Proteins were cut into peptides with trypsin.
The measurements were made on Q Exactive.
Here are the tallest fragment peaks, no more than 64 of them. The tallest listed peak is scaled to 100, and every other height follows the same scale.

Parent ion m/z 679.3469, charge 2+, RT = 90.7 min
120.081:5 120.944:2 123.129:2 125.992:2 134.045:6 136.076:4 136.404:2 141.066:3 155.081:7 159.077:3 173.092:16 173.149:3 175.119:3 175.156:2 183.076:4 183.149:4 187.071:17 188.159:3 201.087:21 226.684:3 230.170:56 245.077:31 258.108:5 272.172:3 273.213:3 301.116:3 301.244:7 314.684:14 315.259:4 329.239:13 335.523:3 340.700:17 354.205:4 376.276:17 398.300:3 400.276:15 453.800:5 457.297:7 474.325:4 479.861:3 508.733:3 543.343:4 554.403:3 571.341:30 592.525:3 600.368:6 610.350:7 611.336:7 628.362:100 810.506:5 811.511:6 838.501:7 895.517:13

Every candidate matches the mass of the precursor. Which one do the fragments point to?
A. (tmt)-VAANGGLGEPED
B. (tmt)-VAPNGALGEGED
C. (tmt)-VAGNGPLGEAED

Answer: C

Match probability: 99%
Ions assigned: b5 628.362, intact tag 230.170, y2-H2O 245.077, b4 571.341, int(EA) 201.087, int(GE) 187.071, int(EA-CO) 173.092, b2 400.276, b1 329.239, b8 895.517, b7 838.501, b5-NH3 611.336, b3 457.297, b5-H2O 610.350, a1 301.244, int(GP) 155.081, y1 134.045, a5 600.368, int(GEA) 258.108, a7 810.506, int(EA-H2O) 183.076, a4 543.343, int(GE-CO) 159.077